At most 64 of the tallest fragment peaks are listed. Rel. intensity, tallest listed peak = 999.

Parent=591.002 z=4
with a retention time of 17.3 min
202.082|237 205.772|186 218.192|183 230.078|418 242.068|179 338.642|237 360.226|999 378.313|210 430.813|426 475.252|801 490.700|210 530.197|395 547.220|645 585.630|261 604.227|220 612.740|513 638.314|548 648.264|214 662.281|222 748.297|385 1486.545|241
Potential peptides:
* NDSTHANTHDMVGDNNYDGGVK, 90%
PTMs: none | Formula: C94H141N31O39S | Calculated mass: 2359.9724 Da | Explained intensity: 65% | Backbone bonds with an ion: 8 of 21
Peaks accounted for:
202.082|237[a2] 205.772|186[n/a] 218.192|183[n/a] 230.078|418[b2] 242.068|179[n/a] 338.642|237[n/a] 360.226|999[y4] 378.313|210[n/a] 430.813|426[n/a] 475.252|801[y5] 490.700|210[n/a] 530.197|395[n/a] 547.220|645[b10^2] 585.630|261[n/a] 604.227|220[b11-NH3^2] 612.740|513[b11^2] 638.314|548[y6] 648.264|214[n/a] 662.281|222[b12^2] 748.297|385[b14^2] 1486.545|241[n/a]

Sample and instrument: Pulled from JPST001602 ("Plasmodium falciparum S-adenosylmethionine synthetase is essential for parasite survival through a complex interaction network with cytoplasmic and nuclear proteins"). Digestion was done with trypsin. The fragmentation method was HCD.